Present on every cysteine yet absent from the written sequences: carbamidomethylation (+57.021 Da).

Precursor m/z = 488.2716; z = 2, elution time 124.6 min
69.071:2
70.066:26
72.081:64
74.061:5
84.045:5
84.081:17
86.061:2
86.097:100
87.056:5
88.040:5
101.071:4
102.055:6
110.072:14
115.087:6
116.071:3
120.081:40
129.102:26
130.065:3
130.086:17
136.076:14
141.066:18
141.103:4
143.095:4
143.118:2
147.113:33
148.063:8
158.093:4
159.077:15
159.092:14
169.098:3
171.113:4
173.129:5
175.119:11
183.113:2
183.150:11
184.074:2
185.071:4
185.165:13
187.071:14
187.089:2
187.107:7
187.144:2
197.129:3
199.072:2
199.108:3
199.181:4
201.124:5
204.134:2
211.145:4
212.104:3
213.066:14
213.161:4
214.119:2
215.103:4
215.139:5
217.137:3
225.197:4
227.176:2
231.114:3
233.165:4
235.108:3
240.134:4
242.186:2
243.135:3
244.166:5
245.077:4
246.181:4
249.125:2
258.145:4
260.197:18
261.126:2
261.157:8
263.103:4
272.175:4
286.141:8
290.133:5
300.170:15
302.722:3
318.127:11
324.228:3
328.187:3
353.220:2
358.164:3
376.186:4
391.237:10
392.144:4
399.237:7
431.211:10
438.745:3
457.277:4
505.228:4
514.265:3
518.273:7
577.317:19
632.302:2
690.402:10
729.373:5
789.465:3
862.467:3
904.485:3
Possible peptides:
#1 ADVIWMIK | 0.99
Modified residues: none; Elemental formula: C46H74N10O11S; Precursor mass error: +2.8 ppm; Matched intensity: 48%; Bond coverage: 6 of 7; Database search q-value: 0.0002; Measured neutral mass: 974.529 Da
Annotation: y1 147.11, y2 260.20, y3 391.24, y4 577.32, y5 690.40, y6 789.47, b2 187.07, b3 286.14, y1-H2O 129.10, y1-NH3 130.09, y2-H2O 242.19, a2 159.08, a3 258.15, internal-DVI 328.19, internal-VIW 399.24, internal-IWM 431.21, internal-DVIW 514.27, imm(V) 72.08, imm(K-NH3) 84.08, imm(L/I) 86.10, imm(D) 88.04, imm(W) 159.09

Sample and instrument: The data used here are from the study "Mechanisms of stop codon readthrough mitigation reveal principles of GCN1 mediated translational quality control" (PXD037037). Organisms in this study: Caenorhabditis elegans and Homo sapiens. Digestion protease: trypsin. Mass spectrometer: Q Exactive HF. Fragmentation method: HCD.